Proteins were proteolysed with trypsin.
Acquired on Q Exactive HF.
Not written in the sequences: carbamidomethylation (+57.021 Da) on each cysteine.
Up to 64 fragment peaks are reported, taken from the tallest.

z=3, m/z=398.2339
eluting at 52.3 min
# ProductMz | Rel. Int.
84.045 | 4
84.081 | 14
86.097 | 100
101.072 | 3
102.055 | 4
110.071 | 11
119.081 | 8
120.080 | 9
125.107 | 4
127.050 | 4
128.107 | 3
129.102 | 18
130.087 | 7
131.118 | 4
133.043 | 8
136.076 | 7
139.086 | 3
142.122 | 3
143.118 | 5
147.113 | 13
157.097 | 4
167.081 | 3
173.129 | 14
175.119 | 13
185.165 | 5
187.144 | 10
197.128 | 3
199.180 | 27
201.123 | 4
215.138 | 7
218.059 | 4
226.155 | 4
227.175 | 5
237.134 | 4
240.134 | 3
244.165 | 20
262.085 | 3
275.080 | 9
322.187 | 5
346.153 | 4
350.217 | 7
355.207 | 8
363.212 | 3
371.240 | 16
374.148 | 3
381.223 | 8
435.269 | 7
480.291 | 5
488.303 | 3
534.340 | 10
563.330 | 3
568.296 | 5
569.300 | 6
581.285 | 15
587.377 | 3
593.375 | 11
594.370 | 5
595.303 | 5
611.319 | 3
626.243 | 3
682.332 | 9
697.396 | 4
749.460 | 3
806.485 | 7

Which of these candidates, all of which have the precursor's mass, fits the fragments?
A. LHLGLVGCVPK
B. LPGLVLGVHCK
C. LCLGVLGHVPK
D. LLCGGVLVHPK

Which one? D, LLCGGVLVHPK.

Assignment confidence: 99%
Labelled peaks:
84.08  immonium K-NH3
86.10  immonium L/I
110.07  immonium H
129.10  y1-H2O
130.09  y1-NH3
133.04  immonium C(cam)
147.11  y1
157.10  internal GV
199.18  a2
218.06  internal CG
226.16  y2-H2O
227.18  b2
237.13  internal VH
244.17  y2
275.08  internal CGG
350.22  internal LVH
363.21  y3-H2O
374.15  internal CGGV
381.22  y3
480.29  y4
593.38  y5
749.46  y7
806.49  y8